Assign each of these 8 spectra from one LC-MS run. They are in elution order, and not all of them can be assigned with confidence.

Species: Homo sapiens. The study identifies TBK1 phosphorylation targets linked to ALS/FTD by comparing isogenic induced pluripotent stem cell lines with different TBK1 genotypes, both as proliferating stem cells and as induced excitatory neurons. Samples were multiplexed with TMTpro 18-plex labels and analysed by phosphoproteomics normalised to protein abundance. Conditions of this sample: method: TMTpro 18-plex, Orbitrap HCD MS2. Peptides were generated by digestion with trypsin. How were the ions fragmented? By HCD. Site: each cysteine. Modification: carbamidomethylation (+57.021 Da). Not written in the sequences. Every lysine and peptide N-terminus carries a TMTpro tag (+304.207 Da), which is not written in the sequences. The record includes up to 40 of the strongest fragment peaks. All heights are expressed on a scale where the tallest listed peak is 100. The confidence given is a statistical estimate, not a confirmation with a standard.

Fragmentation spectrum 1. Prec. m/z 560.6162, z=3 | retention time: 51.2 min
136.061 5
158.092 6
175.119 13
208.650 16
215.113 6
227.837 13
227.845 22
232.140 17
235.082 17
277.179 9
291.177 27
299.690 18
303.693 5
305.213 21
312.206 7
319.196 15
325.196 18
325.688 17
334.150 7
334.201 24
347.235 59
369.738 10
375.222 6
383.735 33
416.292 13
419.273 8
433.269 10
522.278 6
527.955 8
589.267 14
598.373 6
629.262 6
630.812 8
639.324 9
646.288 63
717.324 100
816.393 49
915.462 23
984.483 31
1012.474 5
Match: RHS[Phospho]VVAGGGGGEGR, 99%
Precursor error: +2.5 ppm
Labelled peaks: 158.092 (y1-NH3), 175.119 (y1), 215.113 (y2-NH3), 232.140 (y2), 291.177 (b2-NH3++), 299.690 (b2++), 305.213 (cleaved tag), 334.201 (b3-H3PO4++), 383.735 (b4-H3PO4++), 433.269 (b5-H3PO4++), 527.955 (precursor-H3PO4+++), 589.267 (y7), 598.373 (b2), 629.262 (y8-NH3), 646.288 (y8), 717.324 (y9), 816.393 (y10), 915.462 (y11), 984.483 (y12-H3PO4)

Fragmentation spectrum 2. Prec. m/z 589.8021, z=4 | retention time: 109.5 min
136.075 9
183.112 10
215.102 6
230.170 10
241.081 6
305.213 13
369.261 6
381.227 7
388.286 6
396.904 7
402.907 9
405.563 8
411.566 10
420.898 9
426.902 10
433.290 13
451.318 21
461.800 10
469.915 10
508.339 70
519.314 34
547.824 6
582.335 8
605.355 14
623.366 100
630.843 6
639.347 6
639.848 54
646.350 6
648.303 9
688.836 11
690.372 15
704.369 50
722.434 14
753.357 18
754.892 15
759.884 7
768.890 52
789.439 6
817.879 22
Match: KGAGDGS[Phospho]DEEVDGK, 99%
Precursor error: +0.7 ppm
Labelled peaks: 215.102 (int VD), 305.213 (cleaved tag), 369.261 (b1++), 433.290 (b3++), 451.318 (y1), 461.800 (b4++), 508.339 (y2), 519.314 (b5++), 547.824 (b6++), 582.335 (b7-H3PO4++), 605.355 (y3-H2O), 623.366 (y3), 639.848 (b8-H3PO4++), 688.836 (b8++), 704.369 (b9-H3PO4++), 722.434 (y4), 753.357 (b9++), 768.890 (b10-H3PO4++), 817.879 (b10++)

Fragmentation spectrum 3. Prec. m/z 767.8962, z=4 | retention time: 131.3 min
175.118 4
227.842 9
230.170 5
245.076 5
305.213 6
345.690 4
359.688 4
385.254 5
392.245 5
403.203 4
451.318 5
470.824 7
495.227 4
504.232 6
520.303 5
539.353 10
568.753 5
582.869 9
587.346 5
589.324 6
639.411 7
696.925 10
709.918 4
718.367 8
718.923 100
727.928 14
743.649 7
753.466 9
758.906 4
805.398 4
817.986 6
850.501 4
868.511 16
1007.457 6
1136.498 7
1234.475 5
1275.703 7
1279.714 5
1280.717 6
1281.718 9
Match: SQS[Phospho]ESSDEVTELDLSHGKK, 95%
Precursor error: +0.8 ppm
Labelled peaks: 305.213 (cleaved tag), 392.245 (b1), 451.318 (y1), 470.824 (y3++), 520.303 (b2), 539.353 (y4++), 582.869 (y5++), 589.324 (b3-H3PO4), 639.411 (y6++), 696.925 (y7++), 718.367 (b4-H3PO4), 753.466 (y8++), 805.398 (b5-H3PO4), 817.986 (y9++), 868.511 (y10++), 1007.457 (b7-H3PO4), 1136.498 (b8-H3PO4), 1234.475 (b8)

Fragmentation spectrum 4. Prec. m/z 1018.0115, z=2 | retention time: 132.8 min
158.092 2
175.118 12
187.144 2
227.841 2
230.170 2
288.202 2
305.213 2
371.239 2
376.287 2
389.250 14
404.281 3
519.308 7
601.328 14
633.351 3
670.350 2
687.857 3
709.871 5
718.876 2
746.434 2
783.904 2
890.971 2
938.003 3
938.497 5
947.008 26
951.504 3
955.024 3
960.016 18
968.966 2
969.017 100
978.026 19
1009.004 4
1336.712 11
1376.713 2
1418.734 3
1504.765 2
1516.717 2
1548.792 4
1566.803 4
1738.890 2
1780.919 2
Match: VDNLTYRTS[Phospho]PDTLR, 95%
Precursor error: -1.1 ppm
Labelled peaks: 158.092 (y1-NH3), 175.118 (y1), 288.202 (y2), 305.213 (cleaved tag), 371.239 (y3-H2O), 376.287 (a1), 389.250 (y3), 404.281 (b1), 519.308 (b2), 601.328 (y5), 633.351 (b3), 670.350 (y6-H3PO4), 709.871 (y12-H3PO4++), 746.434 (b4), 969.017 (precursor-H3PO4++), 1009.004 (precursor-H2O++), 1336.712 (b9-H3PO4), 1418.734 (y12-H3PO4), 1516.717 (y12), 1548.792 (b11-H3PO4)

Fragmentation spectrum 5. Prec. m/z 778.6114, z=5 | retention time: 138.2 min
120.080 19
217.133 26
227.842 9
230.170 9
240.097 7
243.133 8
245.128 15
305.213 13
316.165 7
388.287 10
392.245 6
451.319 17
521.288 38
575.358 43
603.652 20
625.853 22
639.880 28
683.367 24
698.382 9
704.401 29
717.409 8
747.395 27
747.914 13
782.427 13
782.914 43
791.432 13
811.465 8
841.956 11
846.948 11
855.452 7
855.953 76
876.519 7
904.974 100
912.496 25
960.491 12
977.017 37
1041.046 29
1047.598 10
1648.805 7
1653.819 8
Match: SEPVKEESSELEQPFAQDTSSVGPDRK, 99%
Precursor error: -0.1 ppm
Labelled peaks: 120.080 (F immonium), 217.133 (int PF-CO), 243.133 (int EL), 245.128 (int PF), 305.213 (cleaved tag), 316.165 (int PFA), 392.245 (b1), 451.319 (y1), 521.288 (b2), 575.358 (b5++), 603.652 (y14+++), 625.853 (y9++), 639.880 (b6++), 683.367 (y10++), 704.401 (b7++), 717.409 (b4), 747.395 (y11++), 747.914 (b8++), 782.427 (b9-H2O++), 782.914 (y12++), 791.432 (b9++), 846.948 (b10-H2O++), 855.953 (b10++), 876.519 (y5), 904.974 (y14++), 912.496 (b11++), 960.491 (y15-NH3++), 977.017 (b12++), 1041.046 (b13++)

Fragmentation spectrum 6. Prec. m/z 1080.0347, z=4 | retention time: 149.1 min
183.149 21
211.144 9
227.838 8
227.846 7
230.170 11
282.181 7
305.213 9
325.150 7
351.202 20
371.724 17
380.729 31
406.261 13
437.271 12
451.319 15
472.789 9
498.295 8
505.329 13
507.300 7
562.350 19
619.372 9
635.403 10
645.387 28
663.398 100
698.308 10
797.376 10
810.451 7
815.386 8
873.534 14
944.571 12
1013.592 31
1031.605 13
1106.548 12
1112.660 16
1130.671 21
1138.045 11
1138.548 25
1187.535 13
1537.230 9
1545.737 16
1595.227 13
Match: TVGTPIASVPGSTNTGTVPGSEKDS[Phospho]DSM[Oxidation]ETEEK, 30%; alternatively TVGTPIASVPGSTNTGTVPGSEKDSDS[Phospho]M[Oxidation]ETEEK, 25%; alternatively TVGTPIASVPGSTNTGTVPGS[Phospho]EKDSDSM[Oxidation]ETEEK, 25%
Labelled peaks (best match): 183.149 (int PI-CO), 211.144 (int PI), 282.181 (int PIA), 305.213 (cleaved tag), 406.261 (b1), 451.319 (y1), 505.329 (b2), 562.350 (b3), 635.403 (a4), 645.387 (b4-H2O), 663.398 (b4), 810.451 (y4), 873.534 (b6), 944.571 (b7), 1013.592 (b8-H2O), 1031.605 (b8), 1112.660 (b9-H2O), 1130.671 (b9), 1138.045 (y15-H3PO4++), 1138.548 (y15-H3PO4++ isotope)

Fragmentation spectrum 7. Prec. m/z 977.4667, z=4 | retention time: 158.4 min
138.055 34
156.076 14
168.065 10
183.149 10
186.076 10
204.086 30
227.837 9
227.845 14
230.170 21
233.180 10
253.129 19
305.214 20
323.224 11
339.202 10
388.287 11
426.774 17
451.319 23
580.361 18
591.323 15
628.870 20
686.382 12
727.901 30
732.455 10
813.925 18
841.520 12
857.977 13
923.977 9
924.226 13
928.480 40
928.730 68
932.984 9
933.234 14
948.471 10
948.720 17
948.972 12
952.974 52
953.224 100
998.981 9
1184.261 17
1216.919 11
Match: KDLGSTEDGDGT[Phospho]DDFLT[Phospho]DKEDEK, 75%; alternatively KDLGS[Phospho]TEDGDGTDDFLT[Phospho]DKEDEK, 10%
Labelled peaks (best match): 305.214 (cleaved tag), 426.774 (b2++), 451.319 (y1), 580.361 (y2), 628.870 (y5++), 686.382 (y6++), 727.901 (b8++), 813.925 (b10++), 857.977 (y9-H3PO4++), 952.974 (precursor-H3PO4++++), 953.224 (precursor-H3PO4++++ isotope), 998.981 (b14-H3PO4++)

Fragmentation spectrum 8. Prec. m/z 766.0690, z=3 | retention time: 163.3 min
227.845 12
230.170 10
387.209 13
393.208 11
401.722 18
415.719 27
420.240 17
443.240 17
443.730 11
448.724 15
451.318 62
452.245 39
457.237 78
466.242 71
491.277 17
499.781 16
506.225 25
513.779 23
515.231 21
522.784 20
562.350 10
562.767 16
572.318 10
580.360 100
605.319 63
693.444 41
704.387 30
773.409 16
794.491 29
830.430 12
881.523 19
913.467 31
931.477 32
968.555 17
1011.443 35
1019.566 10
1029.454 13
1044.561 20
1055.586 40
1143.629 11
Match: DANVS[Phospho]GTLVSSSTLEK, 99%
Precursor error: -0.2 ppm
Labelled peaks: 420.240 (b1), 451.318 (y1), 491.277 (b2), 562.350 (y2-H2O), 580.360 (y2), 605.319 (b3), 693.444 (y3), 704.387 (b4), 773.409 (b5-H3PO4), 794.491 (y4), 830.430 (b6-H3PO4), 881.523 (y5), 931.477 (b7-H3PO4), 968.555 (y6), 1011.443 (b7-H2O), 1029.454 (b7), 1044.561 (b8-H3PO4), 1055.586 (y7), 1143.629 (b9-H3PO4)